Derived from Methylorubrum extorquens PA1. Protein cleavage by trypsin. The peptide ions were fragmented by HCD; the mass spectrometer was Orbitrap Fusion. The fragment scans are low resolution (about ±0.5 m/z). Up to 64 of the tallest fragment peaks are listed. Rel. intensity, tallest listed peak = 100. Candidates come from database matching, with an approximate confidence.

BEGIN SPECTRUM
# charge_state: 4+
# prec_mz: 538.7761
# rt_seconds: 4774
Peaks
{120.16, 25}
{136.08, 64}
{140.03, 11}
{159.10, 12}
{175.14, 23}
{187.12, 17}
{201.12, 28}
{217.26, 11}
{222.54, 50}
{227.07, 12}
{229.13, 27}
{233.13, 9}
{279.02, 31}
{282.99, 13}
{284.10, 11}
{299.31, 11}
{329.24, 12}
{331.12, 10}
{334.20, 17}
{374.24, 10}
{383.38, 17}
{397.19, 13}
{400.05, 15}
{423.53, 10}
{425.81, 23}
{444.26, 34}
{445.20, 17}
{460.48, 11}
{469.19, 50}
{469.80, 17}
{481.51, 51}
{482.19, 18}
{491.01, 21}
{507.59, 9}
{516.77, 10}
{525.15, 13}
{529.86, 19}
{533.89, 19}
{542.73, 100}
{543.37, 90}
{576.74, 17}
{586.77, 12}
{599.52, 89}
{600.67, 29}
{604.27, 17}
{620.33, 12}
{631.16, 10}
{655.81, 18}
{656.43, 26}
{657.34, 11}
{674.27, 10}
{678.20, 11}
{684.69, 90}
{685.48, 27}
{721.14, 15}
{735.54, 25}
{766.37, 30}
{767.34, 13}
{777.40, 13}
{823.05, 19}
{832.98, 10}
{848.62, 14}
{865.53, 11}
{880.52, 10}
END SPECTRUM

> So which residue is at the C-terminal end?
R = arginine.

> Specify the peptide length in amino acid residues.
It contains 18 residues.

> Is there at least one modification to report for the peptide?
No.

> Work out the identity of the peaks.
175.14: y1
331.12: y2
444.26: y3
222.54: y3++
656.43: y5
542.73: y9++
599.52: y10++
655.81: y11++
684.69: y12++
604.27: b5-H2O
120.16: F immonium
136.08: Y immonium
657.34: y5 isotope

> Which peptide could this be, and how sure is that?
1) ETYDLYGILFSGHPDLRR 0.99